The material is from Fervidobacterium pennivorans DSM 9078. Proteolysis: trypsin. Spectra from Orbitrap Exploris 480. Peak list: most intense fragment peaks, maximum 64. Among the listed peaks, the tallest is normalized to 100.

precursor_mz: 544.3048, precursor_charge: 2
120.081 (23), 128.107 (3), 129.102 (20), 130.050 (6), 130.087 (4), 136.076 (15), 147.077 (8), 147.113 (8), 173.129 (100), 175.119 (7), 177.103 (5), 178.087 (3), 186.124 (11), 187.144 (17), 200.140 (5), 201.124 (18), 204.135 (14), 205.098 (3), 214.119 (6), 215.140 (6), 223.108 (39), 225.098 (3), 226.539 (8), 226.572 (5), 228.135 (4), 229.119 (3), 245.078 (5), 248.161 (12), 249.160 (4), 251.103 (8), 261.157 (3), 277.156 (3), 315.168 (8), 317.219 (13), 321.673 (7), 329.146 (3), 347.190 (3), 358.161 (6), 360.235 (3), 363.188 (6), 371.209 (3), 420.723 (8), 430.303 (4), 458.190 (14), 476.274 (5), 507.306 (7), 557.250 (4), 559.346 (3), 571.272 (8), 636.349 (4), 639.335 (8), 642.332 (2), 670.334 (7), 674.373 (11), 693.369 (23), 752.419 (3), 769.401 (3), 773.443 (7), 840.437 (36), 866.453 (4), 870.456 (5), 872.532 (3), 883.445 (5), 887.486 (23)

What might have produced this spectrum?
SINVDEIIGK, firm

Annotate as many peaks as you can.
129.102 → y1-18
130.087 → y1-17
147.113 → y1
173.129 → a2
186.124 → y2-18
201.124 → b2
204.135 → y2
315.168 → b3
317.219 → y3
329.146 → internal NVD
358.161 → internal DEI
430.303 → y4
458.190 → internal NVDE
559.346 → y5
674.373 → y6
773.443 → y7
870.456 → y8-17
887.486 → y8

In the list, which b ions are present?
b2 and b3.

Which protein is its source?
Membrane protein implicated in regulation of membrane protease activity (Ferpe_0944, H9UC11), residues 79 to 88.